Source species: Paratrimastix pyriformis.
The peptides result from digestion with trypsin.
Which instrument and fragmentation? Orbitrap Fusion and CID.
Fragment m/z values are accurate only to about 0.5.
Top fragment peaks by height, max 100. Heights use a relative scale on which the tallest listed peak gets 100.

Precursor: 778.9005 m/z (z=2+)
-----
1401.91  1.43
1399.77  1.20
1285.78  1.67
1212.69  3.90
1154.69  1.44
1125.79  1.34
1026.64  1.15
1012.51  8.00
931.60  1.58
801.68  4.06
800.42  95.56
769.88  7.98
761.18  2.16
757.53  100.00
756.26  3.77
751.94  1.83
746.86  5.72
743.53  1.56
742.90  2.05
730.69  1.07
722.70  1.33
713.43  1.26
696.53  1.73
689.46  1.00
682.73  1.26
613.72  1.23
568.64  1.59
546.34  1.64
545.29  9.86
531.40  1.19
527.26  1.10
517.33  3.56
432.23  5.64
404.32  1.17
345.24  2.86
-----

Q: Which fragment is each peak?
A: b5 (757.53) | y7 (800.42) | b3 (545.29) | y9 (1012.51) | precursor-H2O²⁺ (769.88) | b2 (432.23) | y11 (1212.69) | a3 (517.33) | b1 (345.24) | b3 M+1 (546.34) | b9 (1154.69)

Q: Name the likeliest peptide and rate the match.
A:
1. (tmt)-DSLPDPQTAMPR - 99%

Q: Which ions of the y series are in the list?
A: y7, y9 and y11.

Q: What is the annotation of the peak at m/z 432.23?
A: That peak, m/z 432.23, is b2: the first 2 residues (DS), charge 1+.

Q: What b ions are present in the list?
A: b1, b2, b3, b5 and b9.